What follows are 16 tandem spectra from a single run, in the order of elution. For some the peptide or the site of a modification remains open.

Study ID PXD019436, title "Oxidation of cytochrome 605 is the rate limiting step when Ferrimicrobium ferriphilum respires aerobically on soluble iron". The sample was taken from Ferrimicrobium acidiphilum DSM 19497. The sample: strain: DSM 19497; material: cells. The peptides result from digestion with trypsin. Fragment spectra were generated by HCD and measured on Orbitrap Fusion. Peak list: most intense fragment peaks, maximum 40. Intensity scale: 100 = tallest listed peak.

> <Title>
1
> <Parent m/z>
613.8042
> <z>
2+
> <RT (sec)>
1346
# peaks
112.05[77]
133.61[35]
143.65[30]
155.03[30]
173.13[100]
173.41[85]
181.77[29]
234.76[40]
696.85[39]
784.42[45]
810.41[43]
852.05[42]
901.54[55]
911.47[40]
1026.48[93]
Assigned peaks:
mz,ion
810.41,y_8
911.47,y_9
1026.48,y_10
173.13,a_2
Top candidate: SIDTSAAEAHPK
Match confidence: 0.90
Molecular formula: C51H83N15O20
Species: Ferrimicrobium acidiphilum

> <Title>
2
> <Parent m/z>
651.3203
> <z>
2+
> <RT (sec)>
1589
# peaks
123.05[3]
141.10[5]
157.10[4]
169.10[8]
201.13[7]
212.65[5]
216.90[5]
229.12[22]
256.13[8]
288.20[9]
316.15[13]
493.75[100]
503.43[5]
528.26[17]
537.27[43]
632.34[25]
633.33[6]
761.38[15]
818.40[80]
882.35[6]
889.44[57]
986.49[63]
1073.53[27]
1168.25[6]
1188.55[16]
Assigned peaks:
mz,ion
288.20,y_2
632.34,y_5
761.38,y_6
818.40,y_7
889.44,y_8
986.49,y_9
493.75,y_9^2
1073.53,y_10
537.27,y_10^2
1188.55,y_11
229.12,b_2
316.15,b_3
528.26,y_10-18^2
201.13,a_2
141.10,internal PA-28
169.10,internal PA
256.13,internal SPA
Top candidate: LDSPAGETNQ[Deamidated]LR
Match confidence: 0.60
Next best: LDSPAGETN[Deamidated]QLR - 0.35
Same sequence; the site is what is uncertain.
Species: Ferrimicrobium acidiphilum

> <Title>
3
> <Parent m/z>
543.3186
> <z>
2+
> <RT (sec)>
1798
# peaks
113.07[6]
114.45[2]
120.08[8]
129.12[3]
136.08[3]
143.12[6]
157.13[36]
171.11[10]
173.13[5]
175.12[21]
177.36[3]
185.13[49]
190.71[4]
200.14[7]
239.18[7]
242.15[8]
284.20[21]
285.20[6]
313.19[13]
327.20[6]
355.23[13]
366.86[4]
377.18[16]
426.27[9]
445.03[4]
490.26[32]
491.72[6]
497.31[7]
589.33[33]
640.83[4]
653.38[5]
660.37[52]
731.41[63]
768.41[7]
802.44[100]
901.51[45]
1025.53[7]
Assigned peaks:
mz,ion
175.12,y_1
377.18,y_3
490.26,y_4
589.33,y_5
660.37,y_6
731.41,y_7
802.44,y_8
901.51,y_9
185.13,b_2
284.20,b_3
355.23,b_4
426.27,b_5
497.31,b_6
157.13,a_2
143.12,internal VA-28
171.11,internal VA
242.15,internal VAA
313.19,internal VAAA
Top candidate: ALVAAAVLSDR
Match confidence: 0.99
Molecular formula: C47H84N14O15
Species: Ferrimicrobium acidiphilum

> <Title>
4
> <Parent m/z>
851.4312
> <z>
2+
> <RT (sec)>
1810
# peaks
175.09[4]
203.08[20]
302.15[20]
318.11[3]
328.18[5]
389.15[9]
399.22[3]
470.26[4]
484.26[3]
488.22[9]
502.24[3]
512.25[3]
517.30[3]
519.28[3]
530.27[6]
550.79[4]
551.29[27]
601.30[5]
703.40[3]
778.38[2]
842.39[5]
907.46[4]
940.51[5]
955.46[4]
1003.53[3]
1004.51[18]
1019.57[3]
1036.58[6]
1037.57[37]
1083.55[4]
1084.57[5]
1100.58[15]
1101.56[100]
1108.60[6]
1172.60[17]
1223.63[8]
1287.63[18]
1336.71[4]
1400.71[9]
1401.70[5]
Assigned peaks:
mz,ion
517.30,y_4
703.40,y_6
907.46,y_8
1004.51,y_9
1101.56,y_10
551.29,y_10^2
1172.60,y_11
1287.63,y_12
1400.71,y_13
203.08,b_2
302.15,b_3
530.27,b_5
601.30,b_6
940.51,y_9-64
1037.57,y_10-64
1083.55,y_10-18
519.28,y_10-64^2
1108.60,y_11-64
1223.63,y_12-64
1336.71,y_13-64
512.25,b_5-18
175.09,a_2
328.18,internal VLD
389.15,internal PGM[Oxidation]S
399.22,internal AVLD
470.26,internal VQ[Deamidated]QI
488.22,internal PGM[Oxidation]SV
Top candidate: MAVLDAPPGM[Oxidation]SVQ[Deamidated]QIK
Match confidence: 0.60
Next best: MAVLDAPPGM[Oxidation]SVQQ[Deamidated]IK - 0.35
Same sequence; the site is what is uncertain.
Species: Ferrimicrobium acidiphilum

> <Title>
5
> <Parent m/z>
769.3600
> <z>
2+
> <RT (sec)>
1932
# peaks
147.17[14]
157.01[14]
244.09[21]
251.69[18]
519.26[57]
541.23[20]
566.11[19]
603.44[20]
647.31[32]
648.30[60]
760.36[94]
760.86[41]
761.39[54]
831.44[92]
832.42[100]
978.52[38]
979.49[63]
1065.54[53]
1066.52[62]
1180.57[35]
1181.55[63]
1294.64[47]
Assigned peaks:
mz,ion
519.26,y_4
648.30,y_5
761.39,y_6
832.42,y_7
979.49,y_8
1066.52,y_9
1181.55,y_10
1294.64,y_11
244.09,b_2
541.23,b_5-18
760.36,p-18^2
760.86,p-17^2
Top candidate: QDLDSFALQ[Deamidated]SQ[Deamidated]QR
Match confidence: 0.60
Next best: QDLDSFALQ[Deamidated]SQQ[Deamidated]R - 0.40
Same sequence; the site is what is uncertain.
Species: Ferrimicrobium acidiphilum

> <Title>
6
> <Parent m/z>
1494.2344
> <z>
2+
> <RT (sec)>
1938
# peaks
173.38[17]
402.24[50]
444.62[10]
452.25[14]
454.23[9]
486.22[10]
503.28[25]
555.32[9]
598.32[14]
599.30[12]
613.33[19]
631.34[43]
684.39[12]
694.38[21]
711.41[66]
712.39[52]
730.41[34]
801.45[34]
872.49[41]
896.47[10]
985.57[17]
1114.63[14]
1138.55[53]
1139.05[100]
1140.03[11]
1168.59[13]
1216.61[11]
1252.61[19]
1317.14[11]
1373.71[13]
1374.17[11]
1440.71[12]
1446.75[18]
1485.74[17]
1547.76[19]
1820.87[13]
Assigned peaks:
mz,ion
402.24,y_4
503.28,y_5
631.34,y_6
730.41,y_7
801.45,y_8
872.49,y_9
985.57,y_10
1114.63,y_11
1446.75,y_14
1547.76,y_15
1139.05,y_23^2
1252.61,y_26^2
555.32,b_5
711.41,b_7
1168.59,b_12
1440.71,b_15
613.33,y_6-18
712.39,y_7-18
694.38,b_7-17
1485.74,p-17^2
Top candidate: LLEQAGVPSSN[Deamidated]ANSATC[Carbamidomethyl]ATELAAVQTPTGK
Match confidence: 0.30
Next best: LLEQAGVPSSNAN[Deamidated]SATC[Carbamidomethyl]ATELAAVQTPTGK - 0.20; LLEQ[Deamidated]AGVPSSNANSATC[Carbamidomethyl]ATELAAVQTPTGK - 0.15; something else - 0.35
Same sequence; the site is what is uncertain.

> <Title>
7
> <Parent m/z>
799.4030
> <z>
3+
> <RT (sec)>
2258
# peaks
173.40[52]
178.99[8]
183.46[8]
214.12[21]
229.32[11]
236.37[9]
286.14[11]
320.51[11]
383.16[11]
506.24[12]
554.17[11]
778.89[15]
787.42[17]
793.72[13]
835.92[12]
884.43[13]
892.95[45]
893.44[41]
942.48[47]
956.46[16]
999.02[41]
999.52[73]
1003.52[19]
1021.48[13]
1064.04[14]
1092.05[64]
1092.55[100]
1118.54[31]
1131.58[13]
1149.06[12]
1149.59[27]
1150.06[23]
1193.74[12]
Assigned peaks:
mz,ion
787.42,y_7
1003.52,y_9
1118.54,y_10
778.89,y_14^2
892.95,y_16^2
942.48,y_17^2
999.02,y_18^2
1092.05,y_20^2
1149.06,y_21^2
214.12,b_2
884.43,y_16-17^2
383.16,b_4-17
793.72,p-17^3
286.14,internal DVA
999.52,y_18^2 isotope
1092.55,y_20^2 isotope
Top candidate: VNGELVDISHTLDSQ[Deamidated]DDVALVR
Match confidence: 0.85
Next best: something else - 0.15
Molecular formula: C101H166N28O39
Species: Ferrimicrobium acidiphilum

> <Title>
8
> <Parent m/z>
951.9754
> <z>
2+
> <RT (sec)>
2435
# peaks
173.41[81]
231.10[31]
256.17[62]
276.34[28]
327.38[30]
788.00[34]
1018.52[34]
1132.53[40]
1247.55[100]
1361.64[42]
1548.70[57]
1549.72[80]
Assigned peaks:
mz,ion
1132.53,y_9
1247.55,y_10
1548.70,y_13
256.17,b_3
Top candidate: AAIVSTIDDEWGN[Deamidated]ELIR
Match confidence: 0.80
Next best: something else - 0.20

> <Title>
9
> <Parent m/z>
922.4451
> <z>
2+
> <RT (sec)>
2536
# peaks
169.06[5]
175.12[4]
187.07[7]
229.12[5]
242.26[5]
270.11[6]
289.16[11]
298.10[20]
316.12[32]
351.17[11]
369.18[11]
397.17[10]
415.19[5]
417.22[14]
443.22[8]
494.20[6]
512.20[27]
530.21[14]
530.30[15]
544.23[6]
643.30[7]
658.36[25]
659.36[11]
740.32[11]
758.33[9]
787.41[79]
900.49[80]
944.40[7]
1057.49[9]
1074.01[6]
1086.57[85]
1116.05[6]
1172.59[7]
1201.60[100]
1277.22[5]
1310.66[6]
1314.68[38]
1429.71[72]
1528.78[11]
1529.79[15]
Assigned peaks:
mz,ion
175.12,y_1
289.16,y_2
417.22,y_3
530.30,y_4
658.36,y_5
787.41,y_6
900.49,y_7
1086.57,y_8
1201.60,y_9
1314.68,y_10
1429.71,y_11
1528.78,y_12
187.07,b_2
316.12,b_3
530.21,b_5
643.30,b_6
758.33,b_7
944.40,b_8
1057.49,b_9
169.06,b_2-18
298.10,b_3-18
397.17,b_4-18
512.20,b_5-18
740.32,b_7-18
229.12,internal EV
1529.79,y_12 isotope
Top candidate: EGEVDLDWLQ[Deamidated]QLQNR
Match confidence: 0.95
Next best: EGEVDLDWLQQ[Deamidated]LQNR - 0.05
Same sequence; the site is what is uncertain.
Molecular formula: C79H122N22O29
Species: Ferrimicrobium acidiphilum

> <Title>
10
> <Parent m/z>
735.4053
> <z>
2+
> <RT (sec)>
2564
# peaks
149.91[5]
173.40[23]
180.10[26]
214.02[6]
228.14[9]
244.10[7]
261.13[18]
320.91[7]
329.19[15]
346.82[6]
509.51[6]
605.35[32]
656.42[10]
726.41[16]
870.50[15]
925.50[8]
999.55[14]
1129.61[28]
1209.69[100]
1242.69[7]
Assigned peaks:
mz,ion
329.19,y_3
656.42,y_6
870.50,y_8
999.55,y_9
1209.69,y_11
605.35,y_11^2
261.13,b_2
726.41,p-18^2
Top candidate: LM[Oxidation]PIEDVLTIPGR
Match confidence: 0.90
Molecular formula: C65H112N16O20S
Species: Ferrimicrobium acidiphilum

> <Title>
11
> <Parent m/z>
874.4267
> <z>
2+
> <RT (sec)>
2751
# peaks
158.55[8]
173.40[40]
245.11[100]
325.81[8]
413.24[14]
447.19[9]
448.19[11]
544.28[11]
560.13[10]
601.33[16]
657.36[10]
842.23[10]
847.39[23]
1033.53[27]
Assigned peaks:
mz,ion
245.11,y_2
413.24,b_4
657.36,b_6
447.19,internal PAYD
Top candidate: EVLALMPAYDLTGEPE
Match confidence: 0.60
Next best: something else - 0.40

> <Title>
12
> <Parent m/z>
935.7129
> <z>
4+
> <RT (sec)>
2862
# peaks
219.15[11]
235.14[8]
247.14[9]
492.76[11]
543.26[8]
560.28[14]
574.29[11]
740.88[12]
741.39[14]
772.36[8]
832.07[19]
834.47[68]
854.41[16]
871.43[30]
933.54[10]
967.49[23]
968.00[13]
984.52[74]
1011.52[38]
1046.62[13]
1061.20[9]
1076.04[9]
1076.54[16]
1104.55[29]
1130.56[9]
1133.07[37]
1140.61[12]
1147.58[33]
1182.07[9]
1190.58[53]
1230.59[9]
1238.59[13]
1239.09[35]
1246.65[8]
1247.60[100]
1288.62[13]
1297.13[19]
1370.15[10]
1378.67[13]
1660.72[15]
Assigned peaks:
mz,ion
834.47,y_7
933.54,y_8
1046.62,y_9
968.00,y_17^2
1011.52,y_18^2
1076.04,y_19^2
1104.55,y_20^2
1133.07,y_21^2
1190.58,y_22^2
1247.60,y_23^2
832.07,y_23^3
1297.13,y_24^2
1378.67,y_25^2
247.14,b_2
560.28,b_6
772.36,b_8
871.43,b_9
984.52,b_10
1147.58,b_11
1246.65,b_12
1182.07,y_22-17^2
1238.59,y_23-18^2
1239.09,y_23-17^2
1288.62,y_24-17^2
1370.15,y_25-17^2
543.26,b_6-17
854.41,b_9-17
967.49,b_10-17
1130.56,b_11-17
219.15,a_2
1076.54,y_19^2 isotope
Top candidate: FVAGNAPDVIYVNN[Deamidated]GGESSTFMADHVLVPLNSYIK
Match confidence: 0.90
Molecular formula: C169H255N41O53S
Species: Ferrimicrobium acidiphilum

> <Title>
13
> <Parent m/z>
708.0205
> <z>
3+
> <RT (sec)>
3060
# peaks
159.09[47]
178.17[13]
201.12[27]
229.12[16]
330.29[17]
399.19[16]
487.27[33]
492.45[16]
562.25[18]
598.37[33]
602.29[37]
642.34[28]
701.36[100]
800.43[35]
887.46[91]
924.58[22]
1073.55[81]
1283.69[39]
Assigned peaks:
mz,ion
487.27,y_4
602.29,y_5
701.36,y_6
800.43,y_7
887.46,y_8
1073.55,y_9
1283.69,y_11
642.34,y_11^2
229.12,b_2
399.19,b_4-18
562.25,b_5-18
201.12,a_2
159.09,imm(W)
Top candidate: DLSTYATSPIWSVVDGPWK
Match confidence: 0.90
Molecular formula: C99H144N22O30

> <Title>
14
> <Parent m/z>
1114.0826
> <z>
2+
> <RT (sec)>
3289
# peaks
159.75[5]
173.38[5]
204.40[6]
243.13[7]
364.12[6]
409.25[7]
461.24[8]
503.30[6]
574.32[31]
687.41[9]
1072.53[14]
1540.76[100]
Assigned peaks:
mz,ion
1072.53,y_8
1540.76,y_14
243.13,b_2
574.32,b_5
687.41,b_6
409.25,b_4-18
Top candidate: ELLAFIPGGVSAPWFFPEHL
Match confidence: 0.60
Next best: something else - 0.40

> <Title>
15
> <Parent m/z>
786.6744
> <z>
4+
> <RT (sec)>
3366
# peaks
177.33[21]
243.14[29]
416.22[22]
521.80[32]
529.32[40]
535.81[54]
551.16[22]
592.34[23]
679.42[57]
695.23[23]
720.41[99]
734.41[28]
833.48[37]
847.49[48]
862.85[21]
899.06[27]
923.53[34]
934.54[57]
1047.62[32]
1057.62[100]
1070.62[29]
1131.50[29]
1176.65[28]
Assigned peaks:
mz,ion
734.41,y_8
847.49,y_9
1057.62,y_11
529.32,y_11^2
243.14,b_2
416.22,internal SQLS
Top candidate: IELDSADSIADVVASQLSGTIPIIVSSGSLGK with an M+1 precursor
Match confidence: 0.60
Next best: something else - 0.40

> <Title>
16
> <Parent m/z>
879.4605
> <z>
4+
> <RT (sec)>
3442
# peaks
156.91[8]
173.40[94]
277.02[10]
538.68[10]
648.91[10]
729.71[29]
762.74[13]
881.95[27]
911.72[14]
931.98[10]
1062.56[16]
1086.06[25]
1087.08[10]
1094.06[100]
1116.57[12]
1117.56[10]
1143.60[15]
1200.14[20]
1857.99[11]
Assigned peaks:
mz,ion
881.95,y_16^2
1094.06,y_20^2
729.71,y_20^3
1143.60,y_21^2
762.74,y_21^3
1200.14,y_22^2
1116.57,b_11
Top candidate: GLSIADEVTMVIVPDLVTAATRPDGTIDLAM[Oxidation]WK
Match confidence: 0.45
Next best: GLSIADEVTMVIVPDLVTAATRPDGTIDLAMW[Oxidation]K - 0.10; something else - 0.45
Same sequence; the site is what is uncertain.